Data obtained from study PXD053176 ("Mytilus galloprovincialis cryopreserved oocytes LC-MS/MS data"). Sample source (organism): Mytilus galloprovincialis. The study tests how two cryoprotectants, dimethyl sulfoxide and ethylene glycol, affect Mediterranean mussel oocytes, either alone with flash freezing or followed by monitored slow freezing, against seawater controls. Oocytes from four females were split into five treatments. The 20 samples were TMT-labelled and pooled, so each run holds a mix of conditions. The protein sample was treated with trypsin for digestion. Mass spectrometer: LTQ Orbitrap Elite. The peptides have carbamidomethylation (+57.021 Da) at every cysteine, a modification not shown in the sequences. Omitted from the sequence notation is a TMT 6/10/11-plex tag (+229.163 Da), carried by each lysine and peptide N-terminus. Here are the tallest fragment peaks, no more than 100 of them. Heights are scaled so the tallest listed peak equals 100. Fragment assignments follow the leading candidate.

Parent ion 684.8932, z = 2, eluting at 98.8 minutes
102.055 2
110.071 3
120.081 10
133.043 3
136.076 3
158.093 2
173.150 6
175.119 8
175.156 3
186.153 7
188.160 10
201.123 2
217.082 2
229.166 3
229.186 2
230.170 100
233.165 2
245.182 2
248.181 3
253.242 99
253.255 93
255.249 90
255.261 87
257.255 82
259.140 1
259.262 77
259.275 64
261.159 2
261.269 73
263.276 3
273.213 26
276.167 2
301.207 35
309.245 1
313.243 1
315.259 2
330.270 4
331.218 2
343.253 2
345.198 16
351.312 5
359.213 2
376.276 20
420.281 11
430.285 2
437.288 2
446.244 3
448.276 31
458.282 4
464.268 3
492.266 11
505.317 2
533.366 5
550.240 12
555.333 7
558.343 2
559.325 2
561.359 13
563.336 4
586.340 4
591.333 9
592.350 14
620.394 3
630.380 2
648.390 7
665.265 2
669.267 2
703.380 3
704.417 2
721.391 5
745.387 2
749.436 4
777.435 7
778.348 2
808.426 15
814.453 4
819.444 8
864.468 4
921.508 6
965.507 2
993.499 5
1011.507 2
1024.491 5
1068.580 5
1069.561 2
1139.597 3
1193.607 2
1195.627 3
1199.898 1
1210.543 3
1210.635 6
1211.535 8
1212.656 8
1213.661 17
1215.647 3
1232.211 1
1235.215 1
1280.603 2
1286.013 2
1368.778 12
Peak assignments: E immonium = 102.055, F immonium = 120.081, cleaved tag = 230.170, a1 = 273.213, b1 = 301.207, y1 = 376.276, a2 = 420.281, b2 = 448.276, y2 = 505.317, a3 = 533.366, b3 = 561.359, y3 = 592.350, a4 = 620.394, b4-H2O = 630.380, b4 = 648.390, y4-H2O = 703.380, y4 = 721.391, a5 = 749.436, b5 = 777.435, y5 = 808.426, b6 = 864.468, y6 = 921.508, y7 = 1068.580, precursor = 1368.778
Match: AFLSESEK (99%)
Monoisotopic mass: 1367.7702 Da
Precursor error: +1.2 ppm
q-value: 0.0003
Protein match: Transmembrane protein 143 (MGAL_10B009482, A0A8B6FQ82)
Neutral mass: 1367.772 Da
Order not fixed by the main ion series: none
Likely also present: DFVIDCNTR (2+, m/z 684.84): y1 = 175.119, y2 = 276.167, b2 = 492.266, y4 = 550.240, b3 = 591.333, y5 = 665.265, b4 = 704.417, y6 = 778.348, b5 = 819.444, y8 = 1024.491